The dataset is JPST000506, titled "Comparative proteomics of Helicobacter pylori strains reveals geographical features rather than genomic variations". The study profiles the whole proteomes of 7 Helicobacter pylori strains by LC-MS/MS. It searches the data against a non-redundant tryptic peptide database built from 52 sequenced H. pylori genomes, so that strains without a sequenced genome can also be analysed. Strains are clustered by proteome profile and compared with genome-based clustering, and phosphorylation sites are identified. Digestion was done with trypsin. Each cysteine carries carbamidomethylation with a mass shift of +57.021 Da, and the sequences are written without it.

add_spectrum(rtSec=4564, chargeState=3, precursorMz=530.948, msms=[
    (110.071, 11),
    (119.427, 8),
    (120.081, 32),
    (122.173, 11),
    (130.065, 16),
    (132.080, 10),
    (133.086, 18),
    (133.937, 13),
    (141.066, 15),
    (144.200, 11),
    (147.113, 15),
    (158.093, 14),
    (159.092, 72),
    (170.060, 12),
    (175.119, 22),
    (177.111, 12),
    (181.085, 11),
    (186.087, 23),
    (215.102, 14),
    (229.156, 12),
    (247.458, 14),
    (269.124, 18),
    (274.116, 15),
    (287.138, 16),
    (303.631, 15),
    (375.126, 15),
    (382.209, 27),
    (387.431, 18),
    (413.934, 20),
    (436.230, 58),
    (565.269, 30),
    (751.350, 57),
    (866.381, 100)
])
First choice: ANTIILVDWENFR
Match probability: 0.99
Modified residues: none
Theoretical neutral mass: 1589.8202 Da
Share of listed intensity explained: 64%
Bond coverage: 7 of 12
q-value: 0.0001
Stretches of unproven order: A1-N2, I4-V7, N11-F12
Annotation:
| m/z | ion |
|---|---|
| 866.381 | y6 |
| 159.092 | immonium W |
| 436.230 | y3 |
| 751.350 | y5 |
| 120.081 | immonium F |
| 565.269 | y4 |
| 382.209 | b4-H2O |
| 186.087 | b2 |
| 175.119 | y1 |
| 269.124 | b3-H2O |
| 287.138 | b3 |
| 215.102 | int VD |
| 158.093 | a2 |